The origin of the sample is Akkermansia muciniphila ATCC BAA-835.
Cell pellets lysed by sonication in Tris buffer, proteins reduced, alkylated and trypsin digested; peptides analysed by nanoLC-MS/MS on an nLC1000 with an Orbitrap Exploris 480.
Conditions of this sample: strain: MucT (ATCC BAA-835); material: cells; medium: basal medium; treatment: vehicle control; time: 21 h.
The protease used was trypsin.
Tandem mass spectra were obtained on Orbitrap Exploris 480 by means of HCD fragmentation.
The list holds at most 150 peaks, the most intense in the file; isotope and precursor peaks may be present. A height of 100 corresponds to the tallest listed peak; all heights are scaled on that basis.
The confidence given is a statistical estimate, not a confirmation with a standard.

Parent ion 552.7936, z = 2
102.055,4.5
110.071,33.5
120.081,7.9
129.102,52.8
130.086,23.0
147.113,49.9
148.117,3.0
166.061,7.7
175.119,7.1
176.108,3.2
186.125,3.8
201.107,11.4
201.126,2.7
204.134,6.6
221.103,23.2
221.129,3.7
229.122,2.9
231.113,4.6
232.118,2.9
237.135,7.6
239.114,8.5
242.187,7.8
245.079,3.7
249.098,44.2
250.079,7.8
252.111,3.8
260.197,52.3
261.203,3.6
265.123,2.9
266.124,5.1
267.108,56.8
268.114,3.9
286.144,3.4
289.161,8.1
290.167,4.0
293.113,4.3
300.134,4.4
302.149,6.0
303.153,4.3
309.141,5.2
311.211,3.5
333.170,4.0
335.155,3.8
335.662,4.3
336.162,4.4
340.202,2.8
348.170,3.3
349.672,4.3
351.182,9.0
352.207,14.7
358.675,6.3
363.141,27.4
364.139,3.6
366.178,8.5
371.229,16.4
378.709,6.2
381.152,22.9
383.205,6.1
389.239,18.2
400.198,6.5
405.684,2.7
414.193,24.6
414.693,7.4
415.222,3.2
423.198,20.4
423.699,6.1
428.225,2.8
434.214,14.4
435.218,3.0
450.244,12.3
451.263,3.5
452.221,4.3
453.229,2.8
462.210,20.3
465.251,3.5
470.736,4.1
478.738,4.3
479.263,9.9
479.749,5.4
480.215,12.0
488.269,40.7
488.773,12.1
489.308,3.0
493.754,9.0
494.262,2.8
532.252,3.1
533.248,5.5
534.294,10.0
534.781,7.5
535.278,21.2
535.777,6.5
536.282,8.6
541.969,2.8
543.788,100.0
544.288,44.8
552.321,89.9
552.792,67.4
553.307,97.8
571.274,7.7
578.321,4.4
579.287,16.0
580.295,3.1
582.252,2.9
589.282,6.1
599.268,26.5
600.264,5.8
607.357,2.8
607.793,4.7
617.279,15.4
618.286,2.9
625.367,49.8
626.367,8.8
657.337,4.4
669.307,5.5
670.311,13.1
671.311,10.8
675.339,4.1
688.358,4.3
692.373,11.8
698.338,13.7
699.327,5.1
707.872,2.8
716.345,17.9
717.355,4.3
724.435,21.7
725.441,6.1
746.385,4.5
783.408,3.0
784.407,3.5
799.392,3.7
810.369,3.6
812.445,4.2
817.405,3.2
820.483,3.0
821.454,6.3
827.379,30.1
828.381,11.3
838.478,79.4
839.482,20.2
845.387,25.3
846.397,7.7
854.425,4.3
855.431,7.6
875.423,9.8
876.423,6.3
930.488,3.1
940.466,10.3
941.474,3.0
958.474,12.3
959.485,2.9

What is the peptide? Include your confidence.
* EHNVHVELK: 99%

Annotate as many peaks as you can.
147.113: y1, 260.197: y2, 389.239: y3, 625.367: y5, 724.435: y6, 838.478: y7, 488.269: y8++, 267.108: b2, 381.152: b3, 480.215: b4, 617.279: b5, 309.141: b5++, 716.345: b6, 358.675: b6++, 845.387: b7, 423.198: b7++, 958.474: b8, 129.102: y1-H2O, 130.086: y1-NH3, 242.187: y2-H2O, 371.229: y3-H2O, 607.357: y5-H2O, 821.454: y7-NH3, 479.263: y8-H2O++, 249.098: b2-H2O, 363.141: b3-H2O, 462.210: b4-H2O, 599.268: b5-H2O, 300.134: b5-H2O++, 698.338: b6-H2O, 699.327: b6-NH3, 349.672: b6-H2O++, 827.379: b7-H2O, 414.193: b7-H2O++, 940.466: b8-H2O, 470.736: b8-H2O++, 102.055: a1, 239.114: a2, 589.282: a5, 543.788: parent-H2O++, 552.792: parent++, 237.135: internal VH, 252.111: internal HN, 366.178: internal HVE, 450.244: internal NVHV, 110.071: imm. H, 148.117: y1 isotope, 261.203: y2 isotope, 268.114: b2 isotope, 414.693: b7-H2O++ isotope, 423.699: b7++ isotope, 488.773: y8++ isotope, 544.288: parent-H2O++ isotope, 618.286: b5 isotope, 626.367: y5 isotope, 717.355: b6 isotope, 725.441: y6 isotope, 828.381: b7-H2O isotope, 839.482: y7 isotope, 846.397: b7 isotope, 941.474: b8-H2O isotope, 959.485: b8 isotope

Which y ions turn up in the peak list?
y1, y2, y3, y5, y6, y7 and y8.

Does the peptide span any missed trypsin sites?
Missed cleavages: none.

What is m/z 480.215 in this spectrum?
m/z 480.215, ion b4, the first 4 residues (EHNV), charge 1+.